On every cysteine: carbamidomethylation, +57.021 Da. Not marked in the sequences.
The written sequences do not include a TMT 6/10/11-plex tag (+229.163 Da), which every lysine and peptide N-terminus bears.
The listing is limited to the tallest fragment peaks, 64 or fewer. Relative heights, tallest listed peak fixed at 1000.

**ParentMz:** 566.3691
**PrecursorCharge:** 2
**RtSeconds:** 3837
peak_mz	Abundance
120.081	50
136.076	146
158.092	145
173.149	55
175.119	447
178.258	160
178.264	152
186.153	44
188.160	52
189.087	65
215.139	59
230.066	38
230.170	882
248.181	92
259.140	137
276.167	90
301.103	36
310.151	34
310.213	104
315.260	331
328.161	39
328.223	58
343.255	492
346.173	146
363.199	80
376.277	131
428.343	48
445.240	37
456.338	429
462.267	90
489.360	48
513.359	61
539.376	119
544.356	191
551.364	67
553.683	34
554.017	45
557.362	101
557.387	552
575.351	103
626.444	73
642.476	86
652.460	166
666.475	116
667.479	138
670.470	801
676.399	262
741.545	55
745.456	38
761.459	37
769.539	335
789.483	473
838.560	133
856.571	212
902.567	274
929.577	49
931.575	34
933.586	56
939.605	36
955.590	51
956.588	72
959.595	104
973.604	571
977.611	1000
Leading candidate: LLTLVSTR (prob. 0.99)
Formula: C48[13C]4H95N12[15N]O14; Cleavages seen: 7 of 7; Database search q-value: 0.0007; Precursor neutral mass: 1130.724 Da; Stretches of unproven order: none
Fragment matches:
175.119	y1
276.167	y2
363.199	y3
462.267	y4
575.351	y5
676.399	y6
789.483	y7
343.255	b1
456.338	b2
557.387	b3
670.470	b4
769.539	b5
856.571	b6
158.092	y1-NH3
259.140	y2-NH3
346.173	y3-NH3
445.240	y4-NH3
539.376	b3-H2O
652.460	b4-H2O
838.560	b6-H2O
939.605	b7-H2O
315.260	a1
428.343	a2
642.476	a4
741.545	a5
557.362	prec-H2O 2+
189.087	internal ST
215.139	internal LT
310.213	internal LTL-H2O
328.223	internal LTL
230.170	intact tag

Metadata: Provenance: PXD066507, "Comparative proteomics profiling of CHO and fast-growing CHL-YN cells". Sample from Cricetulus griseus. Sample conditions: tmt channels: CHO-K1-IgG cells, CHL-YN-IgG cells, lung tissue (triplicates); fraction: 23. Proteolytic enzyme: trypsin. Fragmentation was carried out by HCD, with Orbitrap Fusion Lumos as the instrument.